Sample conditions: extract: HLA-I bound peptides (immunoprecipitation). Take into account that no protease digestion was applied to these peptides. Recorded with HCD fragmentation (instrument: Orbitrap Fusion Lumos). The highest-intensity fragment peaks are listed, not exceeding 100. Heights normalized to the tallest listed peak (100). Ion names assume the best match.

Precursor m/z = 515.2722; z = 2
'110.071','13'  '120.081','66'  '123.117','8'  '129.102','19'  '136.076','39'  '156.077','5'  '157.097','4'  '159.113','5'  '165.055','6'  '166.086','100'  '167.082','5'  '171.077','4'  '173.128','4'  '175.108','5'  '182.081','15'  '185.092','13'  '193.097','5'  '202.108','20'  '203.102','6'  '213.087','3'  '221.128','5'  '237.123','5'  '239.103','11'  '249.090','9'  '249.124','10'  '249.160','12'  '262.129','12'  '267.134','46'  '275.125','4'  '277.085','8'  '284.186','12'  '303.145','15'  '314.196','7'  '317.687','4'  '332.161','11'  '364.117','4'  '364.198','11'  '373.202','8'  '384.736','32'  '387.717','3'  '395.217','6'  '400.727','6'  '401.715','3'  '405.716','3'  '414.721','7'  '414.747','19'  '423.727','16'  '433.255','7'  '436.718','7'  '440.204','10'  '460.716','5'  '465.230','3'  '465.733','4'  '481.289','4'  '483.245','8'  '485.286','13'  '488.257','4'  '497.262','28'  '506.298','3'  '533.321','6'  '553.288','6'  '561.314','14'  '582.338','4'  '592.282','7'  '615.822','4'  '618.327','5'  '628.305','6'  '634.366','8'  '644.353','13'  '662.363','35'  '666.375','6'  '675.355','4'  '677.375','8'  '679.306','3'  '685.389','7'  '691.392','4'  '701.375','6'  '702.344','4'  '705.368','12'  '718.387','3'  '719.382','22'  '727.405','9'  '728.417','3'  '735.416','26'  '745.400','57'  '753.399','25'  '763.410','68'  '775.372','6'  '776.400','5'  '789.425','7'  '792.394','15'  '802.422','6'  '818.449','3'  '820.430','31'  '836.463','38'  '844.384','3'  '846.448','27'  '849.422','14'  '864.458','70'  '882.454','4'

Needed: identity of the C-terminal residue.
That is phenylalanine (F).

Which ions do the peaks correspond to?
y1 (166.086), b8 (864.458), b7 (763.410), immonium F (120.081), b7-18 (745.400), y2 (267.134), immonium Y (136.076), a8 (836.463), b6 (662.363), b8-18 (846.448), a7 (735.416), b8-18(2+) (423.727), b5 (561.314), internal TT-18 (185.092), b6-18 (644.353), a2 (249.160), y2-18 (249.124), b7-18(2+) (373.202), a6 (634.366), b3 (433.255), internal TT (203.102), a5 (533.321), internal TT-28 (175.108)

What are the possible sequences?
YIRGATTTF
P(correct): 0.99
Apparently also in the isolation window: M[Oxidation]ESLIHHF/2 at m/z 515.25, with b2 (277.085), y2 (303.145), b3 (364.117), y3 (440.204), y4 (553.288), y5 (666.375)